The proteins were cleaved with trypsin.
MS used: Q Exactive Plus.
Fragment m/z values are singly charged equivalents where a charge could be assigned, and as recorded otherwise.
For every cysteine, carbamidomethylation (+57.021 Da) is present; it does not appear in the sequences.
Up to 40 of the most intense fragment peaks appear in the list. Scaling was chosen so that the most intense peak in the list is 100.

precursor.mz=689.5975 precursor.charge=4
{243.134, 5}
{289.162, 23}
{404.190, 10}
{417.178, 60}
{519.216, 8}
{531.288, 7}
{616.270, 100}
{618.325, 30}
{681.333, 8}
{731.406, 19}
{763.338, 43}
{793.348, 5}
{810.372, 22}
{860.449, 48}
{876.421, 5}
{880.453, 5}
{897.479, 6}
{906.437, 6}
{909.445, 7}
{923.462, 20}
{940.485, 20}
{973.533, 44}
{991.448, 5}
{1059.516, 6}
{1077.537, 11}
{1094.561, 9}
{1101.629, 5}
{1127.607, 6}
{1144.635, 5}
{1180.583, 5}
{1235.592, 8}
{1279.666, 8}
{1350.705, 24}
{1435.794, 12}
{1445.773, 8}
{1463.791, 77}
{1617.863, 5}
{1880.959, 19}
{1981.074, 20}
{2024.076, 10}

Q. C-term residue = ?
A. Arginine (R).

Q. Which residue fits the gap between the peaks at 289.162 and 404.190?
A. They sit 115.028 apart, and that matches aspartate (D) (residue mass 115.027).

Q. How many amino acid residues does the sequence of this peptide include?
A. 26 residues long.

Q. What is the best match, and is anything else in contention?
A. GLGHTGGTLDKLEAIPGFDIFPDDNR
Estimated confidence: near certain

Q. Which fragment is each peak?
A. {"y2": 289.162, "y3": 404.190, "y4": 519.216, "y5": 616.270, "y6": 763.338, "y7": 876.421, "y8": 991.448, "b8": 681.333, "b10": 909.445, "b13": 1279.666, "b14": 1350.705, "b15": 1463.791, "b17": 1617.863, "b19(2+)": 940.485, "b15-18": 1445.773, "a15": 1435.794, "internal LE": 243.134, "internal PGFD": 417.178}

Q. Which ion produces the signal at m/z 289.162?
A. The signal at m/z 289.162 corresponds to y2, namely the last 2 residues (NR), charge 1+.

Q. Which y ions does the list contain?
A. y2, y3, y4, y5, y6, y7 and y8.

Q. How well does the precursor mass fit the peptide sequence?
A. Theoretical m/z = 689.5976, thus error = -0.2 ppm.